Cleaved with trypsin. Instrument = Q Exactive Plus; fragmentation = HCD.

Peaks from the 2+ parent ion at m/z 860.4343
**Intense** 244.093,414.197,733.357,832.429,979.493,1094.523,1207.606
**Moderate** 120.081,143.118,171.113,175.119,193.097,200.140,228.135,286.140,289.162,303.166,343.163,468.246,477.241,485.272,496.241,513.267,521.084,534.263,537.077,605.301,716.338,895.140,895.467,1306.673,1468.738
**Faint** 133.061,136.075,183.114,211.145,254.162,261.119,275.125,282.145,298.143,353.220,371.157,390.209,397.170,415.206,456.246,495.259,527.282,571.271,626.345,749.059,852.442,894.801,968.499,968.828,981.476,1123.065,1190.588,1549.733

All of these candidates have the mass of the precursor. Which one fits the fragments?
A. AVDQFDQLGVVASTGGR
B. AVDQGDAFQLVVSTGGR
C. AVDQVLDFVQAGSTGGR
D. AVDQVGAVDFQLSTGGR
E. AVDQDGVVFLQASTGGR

C. How many b and y ions does each candidate match? 9 for A, 9 for B, 17 for C, 11 for D and 9 for E.

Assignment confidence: 99%
Assignments:
175.119,y1+
289.162,y3+
390.209,y4+
477.241,y5+
534.263,y6+
605.301,y7+
733.357,y8+
832.429,y9+
979.493,y10+
1094.523,y11+
1207.606,y12+
1306.673,y13+
171.113,b2+
286.140,b3+
414.197,b4+
513.267,b5+
626.345,b6+
716.338,y8-NH3+
1190.588,y12-NH3+
397.170,b4-NH3+
495.259,b5-H2O+
496.241,b5-NH3+
143.118,a2+
485.272,a5+
200.140,internal QV-CO
228.135,internal QV
244.093,internal DQ
343.163,internal VDQ
456.246,internal DQVL
120.081,Imm-F